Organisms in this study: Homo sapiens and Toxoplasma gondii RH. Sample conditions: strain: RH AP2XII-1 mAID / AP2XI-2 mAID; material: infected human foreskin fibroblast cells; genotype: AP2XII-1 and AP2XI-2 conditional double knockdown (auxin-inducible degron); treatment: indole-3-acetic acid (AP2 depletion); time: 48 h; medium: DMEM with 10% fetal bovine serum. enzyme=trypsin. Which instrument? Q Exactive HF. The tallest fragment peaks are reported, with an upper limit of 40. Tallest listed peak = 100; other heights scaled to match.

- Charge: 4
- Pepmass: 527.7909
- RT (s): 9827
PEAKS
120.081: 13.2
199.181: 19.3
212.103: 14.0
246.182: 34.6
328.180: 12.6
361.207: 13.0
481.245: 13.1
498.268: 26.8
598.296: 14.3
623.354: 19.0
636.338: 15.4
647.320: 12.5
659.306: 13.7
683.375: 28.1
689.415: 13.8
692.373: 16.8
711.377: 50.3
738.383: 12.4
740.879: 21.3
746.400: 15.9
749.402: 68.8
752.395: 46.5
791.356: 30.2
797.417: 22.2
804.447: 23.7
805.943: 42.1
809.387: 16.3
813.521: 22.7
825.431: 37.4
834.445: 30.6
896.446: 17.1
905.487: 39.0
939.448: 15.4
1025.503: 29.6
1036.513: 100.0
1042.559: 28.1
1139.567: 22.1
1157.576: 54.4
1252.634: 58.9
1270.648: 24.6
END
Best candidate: AAAANVINLLDHTDKVTDVK [firm, 99%]
Theoretical neutral mass: 2107.1273 Da
Precursor error: +3.4 ppm
Intensity explained: 50%
Cleavages seen: 11 of 19
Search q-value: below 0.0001
From protein: Pre-mRNA-processing factor 19 (BN1205_011390, B9PV36)
Protein positions: 468-487
Species: Toxoplasma gondii
Residues the ladder does not order: A1-V6, K15-T17, V19-K20
Matched peaks:
246.182  y2
361.207  y3
689.415  y6
804.447  y7
905.487  y8
1042.559  y9
1157.576  y10
1270.648  y11
692.373  y12^2
749.402  y13^2
805.943  y14^2
498.268  b6
1139.567  y10-H2O
1252.634  y11-H2O
683.375  y12-H2O^2
740.879  y13-NH3^2
797.417  y14-NH3^2
481.245  b6-NH3